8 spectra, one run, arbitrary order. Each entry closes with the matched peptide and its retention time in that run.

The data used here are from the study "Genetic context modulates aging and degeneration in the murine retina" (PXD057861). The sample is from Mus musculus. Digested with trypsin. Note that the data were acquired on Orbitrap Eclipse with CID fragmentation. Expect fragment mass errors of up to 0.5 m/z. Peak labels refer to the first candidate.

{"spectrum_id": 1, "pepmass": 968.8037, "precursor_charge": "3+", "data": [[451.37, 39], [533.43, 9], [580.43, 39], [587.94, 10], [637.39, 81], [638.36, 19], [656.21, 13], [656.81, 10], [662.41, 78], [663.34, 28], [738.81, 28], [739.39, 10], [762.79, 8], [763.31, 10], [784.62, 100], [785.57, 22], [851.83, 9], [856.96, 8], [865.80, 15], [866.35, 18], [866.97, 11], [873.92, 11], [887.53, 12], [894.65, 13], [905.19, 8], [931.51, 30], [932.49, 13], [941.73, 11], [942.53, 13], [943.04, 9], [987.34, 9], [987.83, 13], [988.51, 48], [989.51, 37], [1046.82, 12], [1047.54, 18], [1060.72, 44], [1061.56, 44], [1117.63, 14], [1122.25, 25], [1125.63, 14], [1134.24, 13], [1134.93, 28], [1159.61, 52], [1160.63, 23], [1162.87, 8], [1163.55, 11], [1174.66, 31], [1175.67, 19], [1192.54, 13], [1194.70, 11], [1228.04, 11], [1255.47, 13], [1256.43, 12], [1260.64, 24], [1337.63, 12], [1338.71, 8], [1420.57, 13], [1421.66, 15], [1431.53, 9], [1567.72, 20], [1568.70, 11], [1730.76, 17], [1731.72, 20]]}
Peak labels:
mz,ion
451.37,y1
533.43,b2
580.43,y2
587.94,y8(2+)
637.39,y3
638.36,y3 iso1
662.41,b3
663.34,b3 iso1
784.62,b11(2+) or y4
856.96,b12-18(2+)
865.80,b12(2+)
894.65,b13(2+)
931.51,y5 or b6
987.34,b15(2+) or y14(2+)
988.51,y6
989.51,y6 iso1
1060.72,b16(2+) or b7
1117.63,y7
1122.25,y17(2+)
1125.63,b17-18(2+)
1159.61,b8
1160.63,b8 iso1
1174.66,y8
1175.67,y8 iso1
1228.04,b19(2+)
1260.64,b9
1337.63,y9
1338.71,y9 iso1
1420.57,b10
1567.72,b11
1568.70,b11 iso1
1730.76,b12
1731.72,b12 iso1
Peptide matches: {"[+304.2071]-DIEPGDEVTC[+57.0215]FYGEGFFGEK[+304.2071]": 0.99}
Retention time: 120.3 min

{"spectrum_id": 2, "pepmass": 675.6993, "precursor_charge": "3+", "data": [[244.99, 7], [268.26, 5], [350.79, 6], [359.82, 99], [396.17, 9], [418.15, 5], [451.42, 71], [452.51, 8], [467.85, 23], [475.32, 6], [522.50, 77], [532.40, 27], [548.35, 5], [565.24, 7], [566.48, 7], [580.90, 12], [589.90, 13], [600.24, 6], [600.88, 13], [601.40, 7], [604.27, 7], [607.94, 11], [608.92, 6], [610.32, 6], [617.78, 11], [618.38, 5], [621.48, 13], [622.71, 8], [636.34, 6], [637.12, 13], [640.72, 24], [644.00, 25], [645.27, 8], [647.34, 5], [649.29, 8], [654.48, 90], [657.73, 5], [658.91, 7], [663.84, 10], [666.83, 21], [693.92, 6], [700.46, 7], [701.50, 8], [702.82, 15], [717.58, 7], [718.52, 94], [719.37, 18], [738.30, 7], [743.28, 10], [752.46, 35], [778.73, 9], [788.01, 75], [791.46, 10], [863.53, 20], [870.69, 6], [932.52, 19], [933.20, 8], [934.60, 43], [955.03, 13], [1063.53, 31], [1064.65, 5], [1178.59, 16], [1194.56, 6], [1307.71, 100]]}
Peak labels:
mz,ion
359.82,y4(2+)
451.42,y1
452.51,y1 iso1
467.85,b6(2+)
475.32,b2
522.50,y2
532.40,b7(2+)
580.90,b8-18(2+)
589.90,b8(2+)
621.48,y3
654.48,b9(2+)
693.92,b10-18(2+)
700.46,y4-18
701.50,y4-17
702.82,b10(2+)
718.52,y4
719.37,y4 iso1
752.46,b11(2+)
788.01,b12(2+)
863.53,b5
934.60,b6
1063.53,b7
1064.65,b7 iso1
1178.59,b8
1307.71,b9
Peptide matches: {"[+304.2071]-GLSDWAEDEPVAK[+304.2071]": 0.99}
Retention time: 88.7 min

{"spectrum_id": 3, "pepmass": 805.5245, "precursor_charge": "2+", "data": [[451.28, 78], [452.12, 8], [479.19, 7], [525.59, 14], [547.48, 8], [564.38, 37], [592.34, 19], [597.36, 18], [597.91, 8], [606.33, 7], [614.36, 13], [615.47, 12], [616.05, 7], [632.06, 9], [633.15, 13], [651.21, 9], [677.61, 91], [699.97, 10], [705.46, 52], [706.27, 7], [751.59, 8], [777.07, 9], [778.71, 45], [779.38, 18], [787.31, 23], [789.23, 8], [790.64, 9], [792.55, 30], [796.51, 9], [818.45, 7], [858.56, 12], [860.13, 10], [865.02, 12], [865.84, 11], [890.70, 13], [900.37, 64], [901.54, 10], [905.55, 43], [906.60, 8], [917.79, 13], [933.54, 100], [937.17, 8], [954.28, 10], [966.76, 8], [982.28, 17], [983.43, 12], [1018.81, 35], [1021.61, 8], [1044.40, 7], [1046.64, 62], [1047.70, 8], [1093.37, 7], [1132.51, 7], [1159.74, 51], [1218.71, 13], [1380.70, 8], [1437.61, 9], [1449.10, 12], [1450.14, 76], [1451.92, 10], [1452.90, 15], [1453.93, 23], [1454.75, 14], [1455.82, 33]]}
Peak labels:
mz,ion
451.28,y1 or a2
479.19,b2
564.38,y2 or a3
592.34,b3
677.61,y3
705.46,b4
706.27,b4 iso1
792.55,y4
796.51,prec-18(2+)
818.45,b5
905.55,y5
906.60,y5 iso1
933.54,b6
1018.81,y6
1046.64,b7
1047.70,b7 iso1
1159.74,b8
1218.71,y8
Peptide matches: {"[+304.2071]-SSLLLDLIK[+304.2071]": 0.99}
Retention time: 125.4 min

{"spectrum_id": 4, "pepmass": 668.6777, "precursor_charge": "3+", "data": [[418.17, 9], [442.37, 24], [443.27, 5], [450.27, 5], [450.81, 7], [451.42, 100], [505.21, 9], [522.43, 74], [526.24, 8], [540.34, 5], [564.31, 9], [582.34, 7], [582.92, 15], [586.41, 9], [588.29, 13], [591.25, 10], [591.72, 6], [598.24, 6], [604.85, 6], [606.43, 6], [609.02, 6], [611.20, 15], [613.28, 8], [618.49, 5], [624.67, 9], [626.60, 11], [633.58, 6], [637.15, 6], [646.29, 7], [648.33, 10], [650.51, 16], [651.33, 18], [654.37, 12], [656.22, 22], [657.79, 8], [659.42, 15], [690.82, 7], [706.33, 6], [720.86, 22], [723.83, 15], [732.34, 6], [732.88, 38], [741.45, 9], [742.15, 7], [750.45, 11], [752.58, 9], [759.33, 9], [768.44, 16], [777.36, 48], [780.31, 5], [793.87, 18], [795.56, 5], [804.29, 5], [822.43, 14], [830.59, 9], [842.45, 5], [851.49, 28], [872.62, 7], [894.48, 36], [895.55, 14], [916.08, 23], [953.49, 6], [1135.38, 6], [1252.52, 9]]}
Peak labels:
mz,ion
418.17,b3
451.42,y1
505.21,b4
522.43,y2
526.24,y7(2+)
582.92,y8(2+)
588.29,b5-18
651.33,y3
656.22,y9(2+)
732.88,b13-18(2+)
750.45,y11(2+)
752.58,y4
768.44,b14-18(2+)
777.36,b14(2+)
793.87,y12(2+)
842.45,y13-18(2+)
851.49,y5 or y13(2+)
916.08,y14(2+)
953.49,b8
1252.52,b11
Peptide matches: {"[+42.0106]-MEDSTSFITVVTEAK[+304.2071]": 0.99}
Retention time: 133.5 min

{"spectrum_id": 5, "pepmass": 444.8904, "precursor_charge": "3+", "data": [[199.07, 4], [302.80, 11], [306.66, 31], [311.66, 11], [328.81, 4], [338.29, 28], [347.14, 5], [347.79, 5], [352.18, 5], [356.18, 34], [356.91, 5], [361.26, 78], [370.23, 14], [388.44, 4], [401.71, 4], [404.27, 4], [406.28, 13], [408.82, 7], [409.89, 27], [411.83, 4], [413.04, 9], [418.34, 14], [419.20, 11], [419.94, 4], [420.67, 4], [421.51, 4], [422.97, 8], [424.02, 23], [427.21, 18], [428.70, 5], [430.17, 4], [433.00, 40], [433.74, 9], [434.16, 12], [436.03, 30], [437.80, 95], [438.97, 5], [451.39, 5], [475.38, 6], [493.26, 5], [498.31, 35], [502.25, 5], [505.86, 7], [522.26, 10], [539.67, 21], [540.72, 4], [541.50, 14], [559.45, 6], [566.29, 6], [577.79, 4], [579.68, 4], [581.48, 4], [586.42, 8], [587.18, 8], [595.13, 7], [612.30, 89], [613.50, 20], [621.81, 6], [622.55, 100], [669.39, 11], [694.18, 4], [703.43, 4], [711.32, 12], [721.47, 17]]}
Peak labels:
mz,ion
306.66,y4(2+)
338.29,y2
356.18,y5(2+)
361.26,b4(2+)
406.28,b1
418.34,b5(2+)
475.38,b2-18
493.26,b2
498.31,y3
612.30,y4
613.50,y4 iso1
703.43,b4-18
711.32,y5
721.47,b4
Peptide matches: {"[+304.2071]-TSEVNC[+57.0215]YR": 0.99}
Retention time: 35.4 min

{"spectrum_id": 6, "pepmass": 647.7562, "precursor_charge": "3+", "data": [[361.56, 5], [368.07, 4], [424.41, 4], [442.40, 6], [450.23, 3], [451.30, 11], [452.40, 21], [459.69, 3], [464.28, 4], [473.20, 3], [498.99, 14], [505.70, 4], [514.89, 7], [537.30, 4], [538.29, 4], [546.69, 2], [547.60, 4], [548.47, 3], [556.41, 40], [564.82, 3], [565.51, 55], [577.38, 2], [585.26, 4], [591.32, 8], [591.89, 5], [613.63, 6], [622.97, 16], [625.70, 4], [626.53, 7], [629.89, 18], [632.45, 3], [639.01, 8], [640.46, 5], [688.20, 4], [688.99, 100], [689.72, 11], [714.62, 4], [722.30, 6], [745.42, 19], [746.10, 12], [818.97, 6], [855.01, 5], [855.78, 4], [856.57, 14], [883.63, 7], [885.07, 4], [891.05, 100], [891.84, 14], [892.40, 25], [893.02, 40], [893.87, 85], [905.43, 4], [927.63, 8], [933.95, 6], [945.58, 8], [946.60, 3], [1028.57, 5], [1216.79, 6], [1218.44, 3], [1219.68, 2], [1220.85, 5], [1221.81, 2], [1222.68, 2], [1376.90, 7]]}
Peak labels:
mz,ion
442.40,y2(2+)
451.30,y1
452.40,b1
464.28,b5-18(2+)
498.99,y3(2+)
537.30,a2
565.51,b2
591.89,y4(2+)
640.46,y5(2+)
688.99,y6(2+)
745.42,y7(2+)
883.63,y2
927.63,b5-18
945.58,b5
946.60,b5 iso1
1376.90,y6
Peptide matches: {"[+304.2071]-FIPPWLK[+304.2071]K[+304.2071]": 0.99}
Retention time: 103.7 min

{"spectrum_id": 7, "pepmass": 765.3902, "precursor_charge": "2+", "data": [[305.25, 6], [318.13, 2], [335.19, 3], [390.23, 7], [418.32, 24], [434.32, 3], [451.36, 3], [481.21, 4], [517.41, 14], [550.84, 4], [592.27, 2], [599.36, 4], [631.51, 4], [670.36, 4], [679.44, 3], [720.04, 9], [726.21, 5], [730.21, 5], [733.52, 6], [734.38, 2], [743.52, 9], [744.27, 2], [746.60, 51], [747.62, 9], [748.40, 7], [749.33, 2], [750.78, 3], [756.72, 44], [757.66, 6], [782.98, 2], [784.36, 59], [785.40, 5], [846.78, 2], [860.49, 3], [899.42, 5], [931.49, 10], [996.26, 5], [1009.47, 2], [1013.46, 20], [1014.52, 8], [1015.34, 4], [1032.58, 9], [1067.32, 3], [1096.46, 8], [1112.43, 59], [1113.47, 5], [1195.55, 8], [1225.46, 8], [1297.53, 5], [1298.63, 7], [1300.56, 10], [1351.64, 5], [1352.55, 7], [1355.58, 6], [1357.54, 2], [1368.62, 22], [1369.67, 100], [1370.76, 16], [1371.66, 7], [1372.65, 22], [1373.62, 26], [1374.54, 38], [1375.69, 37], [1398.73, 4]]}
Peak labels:
mz,ion
318.13,y2-17
335.19,y2
390.23,a1
418.32,b1
481.21,y3-17
517.41,b2
599.36,y4
631.51,b3
670.36,y5
746.60,b4
747.62,b4 iso1
756.72,prec-18(2+)
784.36,y6
785.40,y6 iso1
860.49,b5
899.42,y7
931.49,b6
1013.46,y8
1014.52,y8 iso1
1032.58,b7
1112.43,y9
1113.47,y9 iso1
1195.55,b8
1355.58,b9
Peptide matches: {"[+304.2071]-IVNDNATYC[+57.0215]R": 0.99}
Retention time: 50.1 min

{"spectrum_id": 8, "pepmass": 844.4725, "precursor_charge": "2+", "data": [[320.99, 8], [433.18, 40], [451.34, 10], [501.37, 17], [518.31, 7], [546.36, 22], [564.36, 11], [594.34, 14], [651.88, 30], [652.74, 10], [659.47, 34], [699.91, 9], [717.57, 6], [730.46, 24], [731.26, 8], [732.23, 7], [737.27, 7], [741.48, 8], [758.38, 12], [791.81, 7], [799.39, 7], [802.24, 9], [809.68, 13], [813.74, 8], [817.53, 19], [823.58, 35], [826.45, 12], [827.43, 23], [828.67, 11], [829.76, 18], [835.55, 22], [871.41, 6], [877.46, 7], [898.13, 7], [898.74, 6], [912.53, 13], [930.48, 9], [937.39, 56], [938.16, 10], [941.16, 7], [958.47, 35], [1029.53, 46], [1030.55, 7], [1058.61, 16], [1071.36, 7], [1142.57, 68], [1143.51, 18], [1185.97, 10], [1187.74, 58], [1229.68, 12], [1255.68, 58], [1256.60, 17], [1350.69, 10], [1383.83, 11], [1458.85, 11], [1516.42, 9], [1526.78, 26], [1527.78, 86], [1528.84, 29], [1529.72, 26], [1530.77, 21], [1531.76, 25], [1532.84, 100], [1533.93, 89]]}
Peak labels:
mz,ion
433.18,b1
501.37,y3
518.31,a2
546.36,b2
659.47,b3
730.46,b4
758.38,y5
799.39,b5-18
817.53,b5
835.55,prec-18(2+)
871.41,y6
912.53,b6-18
930.48,b6
958.47,y7
1029.53,y8
1030.55,y8 iso1
1058.61,b7
1142.57,y9
1143.51,y9 iso1
1187.74,b8
1255.68,y10
1256.60,y10 iso1
1350.69,b9
Peptide matches: {"[+304.2071]-QILASLQEYYR": 0.99}
Retention time: 103.4 min